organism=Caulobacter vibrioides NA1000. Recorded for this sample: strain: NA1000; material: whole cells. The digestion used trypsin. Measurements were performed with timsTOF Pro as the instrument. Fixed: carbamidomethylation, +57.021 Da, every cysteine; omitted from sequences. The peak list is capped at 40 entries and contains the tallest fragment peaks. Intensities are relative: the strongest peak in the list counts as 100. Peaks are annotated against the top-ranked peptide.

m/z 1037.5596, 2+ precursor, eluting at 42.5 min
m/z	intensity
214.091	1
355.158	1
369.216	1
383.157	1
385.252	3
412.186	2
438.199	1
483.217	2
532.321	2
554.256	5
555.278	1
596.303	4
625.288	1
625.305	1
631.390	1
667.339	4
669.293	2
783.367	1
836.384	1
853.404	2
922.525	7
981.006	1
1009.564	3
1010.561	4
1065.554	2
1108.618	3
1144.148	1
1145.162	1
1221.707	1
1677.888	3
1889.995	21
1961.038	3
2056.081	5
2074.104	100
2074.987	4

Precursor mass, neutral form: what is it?
2073.105 Da, obtained as 2 × (m/z − 1.00728).

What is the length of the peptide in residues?
20 residues long.

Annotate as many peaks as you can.
  2074.10 prec
  1890.00 y18
  922.53 y8
  554.26 internal PDAQAA
  596.30 b6
  667.34 b7
  1961.04 y19
  385.25 y3
  1009.56 y9
  1108.62 y10
  1677.89 y16
  853.40 b9
  532.32 y4
  483.22 internal PDAQA
  1065.55 b11
  355.16 internal APDA
  631.39 y5
  836.38 b9-17
  981.01 y19(2+)
  1221.71 y11

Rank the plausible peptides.
IAPDAQAADLVSPGHVFPLR 0.99